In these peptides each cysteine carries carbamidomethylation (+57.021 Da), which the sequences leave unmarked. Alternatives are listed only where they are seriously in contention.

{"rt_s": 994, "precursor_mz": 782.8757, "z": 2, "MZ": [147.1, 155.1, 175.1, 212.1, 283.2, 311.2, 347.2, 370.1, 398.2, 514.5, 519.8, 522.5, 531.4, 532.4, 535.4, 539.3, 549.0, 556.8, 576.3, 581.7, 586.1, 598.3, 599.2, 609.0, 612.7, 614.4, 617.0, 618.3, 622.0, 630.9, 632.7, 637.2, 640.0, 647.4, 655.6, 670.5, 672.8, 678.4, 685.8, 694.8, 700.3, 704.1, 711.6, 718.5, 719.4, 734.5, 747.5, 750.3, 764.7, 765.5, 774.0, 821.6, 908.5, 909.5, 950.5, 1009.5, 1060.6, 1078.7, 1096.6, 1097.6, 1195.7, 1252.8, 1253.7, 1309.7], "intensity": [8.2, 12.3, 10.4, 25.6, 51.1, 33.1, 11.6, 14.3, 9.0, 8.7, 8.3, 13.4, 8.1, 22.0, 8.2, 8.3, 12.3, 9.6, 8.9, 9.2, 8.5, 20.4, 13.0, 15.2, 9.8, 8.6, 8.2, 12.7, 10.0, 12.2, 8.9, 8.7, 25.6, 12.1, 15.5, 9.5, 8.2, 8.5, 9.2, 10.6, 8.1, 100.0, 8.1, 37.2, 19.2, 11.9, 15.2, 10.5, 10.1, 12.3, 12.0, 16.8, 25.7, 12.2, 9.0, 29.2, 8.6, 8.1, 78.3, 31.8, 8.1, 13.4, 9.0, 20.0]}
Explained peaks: 147.1 = y1 +K; 347.2 = y3 +AE; 532.4 = y5 +GK; 647.4 = y6 +D; 734.5 = y7 +S; 908.5 = y9 +SS; 1009.5 = y10 +T; 1096.6 = y11 +S; 549.0 = y11++; 1195.7 = y12 +V; 598.3 = y12++; 1252.8 = y13 +G; 1309.7 = y14 +G; 655.6 = y14++; 704.1 = y15++ +P; 747.5 = y16++ +S; 370.1 = b5; 774.0 = p-H2O++; 909.5 = y9 13C; 1097.6 = y11 13C; 1253.7 = y13 13C
Peptide call: ASPGGVSTSSSDGKAEK
Match probability: 0.99
Other contenders: nothing close
Mods: none
Formula: C62H105N19O28
Theoretical neutral mass: 1563.7376 Da
Mass error: -0.5 ppm
Matched intensity: 46%
Backbone bonds with an ion: 13 of 16
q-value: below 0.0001
Organism: Mus musculus
Residues the ladder does not order: G13-K14, A15-E16

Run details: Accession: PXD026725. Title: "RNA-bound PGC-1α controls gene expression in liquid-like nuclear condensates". The biological source of the sample is Mus musculus. C2C12 myotube nuclear extracts incubated with His-tagged PGC-1α CTD (or no bait), RNase A or RNasin pretreatment; His pull-down, TCA precipitation, trypsin digest, C18 cleanup; nanoLC-MS/MS DDA on Orbitrap Fusion Lumos; Progenesis export. Proteolysis: trypsin. The fragment scans are low resolution (about ±0.5 m/z).